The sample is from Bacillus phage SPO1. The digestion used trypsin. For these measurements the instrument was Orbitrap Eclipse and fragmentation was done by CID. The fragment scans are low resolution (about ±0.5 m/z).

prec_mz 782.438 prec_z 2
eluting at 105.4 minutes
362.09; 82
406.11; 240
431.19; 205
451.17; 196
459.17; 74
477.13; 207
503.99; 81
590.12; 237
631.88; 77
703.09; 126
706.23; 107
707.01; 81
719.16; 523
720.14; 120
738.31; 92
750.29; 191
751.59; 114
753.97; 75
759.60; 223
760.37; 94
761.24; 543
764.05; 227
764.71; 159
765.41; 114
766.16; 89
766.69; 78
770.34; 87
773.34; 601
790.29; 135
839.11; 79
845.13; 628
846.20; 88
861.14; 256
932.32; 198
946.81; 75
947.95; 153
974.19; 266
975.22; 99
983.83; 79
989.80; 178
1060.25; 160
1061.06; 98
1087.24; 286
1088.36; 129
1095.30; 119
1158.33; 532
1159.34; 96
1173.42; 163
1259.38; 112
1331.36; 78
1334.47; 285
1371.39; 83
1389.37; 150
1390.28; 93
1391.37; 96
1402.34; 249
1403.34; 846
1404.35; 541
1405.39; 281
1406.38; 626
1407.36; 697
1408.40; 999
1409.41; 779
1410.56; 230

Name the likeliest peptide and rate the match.
[+304.2071]-TALEAAAQLSER, probability 99%

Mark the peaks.
406.11 is b1; 459.17 is b2-H2O; 477.13 is b2; 503.99 is y4; 590.12 is b3; 631.88 is y5; 703.09 is y6; 719.16 is b4; 720.14 is b4 isotope; 773.34 is precursor-H2O²⁺; 790.29 is b5; 845.13 is y8; 846.20 is y8 isotope; 861.14 is b6; 932.32 is b7; 974.19 is y9; 975.22 is y9 isotope; 1060.25 is b8; 1061.06 is b8 isotope; 1087.24 is y10; 1088.36 is y10 isotope; 1158.33 is y11; 1159.34 is y11 isotope; 1173.42 is b9; 1371.39 is b11-H2O; 1389.37 is b11; 1390.28 is b11 isotope

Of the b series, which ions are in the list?
b1, b2, b3, b4, b5, b6, b7, b8, b9 and b11.

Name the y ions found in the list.
y4, y5, y6, y8, y9, y10 and y11.

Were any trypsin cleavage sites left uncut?
The peptide contains none.